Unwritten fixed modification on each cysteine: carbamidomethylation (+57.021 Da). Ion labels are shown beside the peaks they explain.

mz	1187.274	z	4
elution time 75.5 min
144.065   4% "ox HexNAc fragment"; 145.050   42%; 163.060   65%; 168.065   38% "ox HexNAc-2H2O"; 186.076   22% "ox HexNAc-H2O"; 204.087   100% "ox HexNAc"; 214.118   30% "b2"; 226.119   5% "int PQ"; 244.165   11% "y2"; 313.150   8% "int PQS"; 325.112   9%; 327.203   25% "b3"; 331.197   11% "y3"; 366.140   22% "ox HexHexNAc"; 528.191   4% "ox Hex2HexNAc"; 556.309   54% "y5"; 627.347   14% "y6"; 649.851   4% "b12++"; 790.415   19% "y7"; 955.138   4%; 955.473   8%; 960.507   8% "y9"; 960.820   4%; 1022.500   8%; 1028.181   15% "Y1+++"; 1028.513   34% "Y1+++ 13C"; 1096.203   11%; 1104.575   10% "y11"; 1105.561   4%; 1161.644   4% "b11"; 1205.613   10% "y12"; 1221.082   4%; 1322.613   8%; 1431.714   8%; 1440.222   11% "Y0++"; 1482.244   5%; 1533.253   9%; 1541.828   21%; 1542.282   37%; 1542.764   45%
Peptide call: VNLLAANTHNIHMN(HexNAc2Hex9)MTGSGIYAPQSPK with an M+2 precursor - 0.90
PTMs: an N-glycan of composition HexNAc2Hex9 on N14
Chemical formula: C194H315N39O93S2
Matched intensity: 61%
Source protein: Vanin 2 (VNN1, A0A5F5Q314)
Precursor neutral mass: 4745.067 Da (M+2 peak)

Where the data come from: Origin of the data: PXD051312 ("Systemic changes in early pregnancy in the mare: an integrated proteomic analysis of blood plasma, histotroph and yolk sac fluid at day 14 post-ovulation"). Organism(s): Equus caballus. The peptides result from digestion with trypsin. For these spectra the fragmentation method was HCD.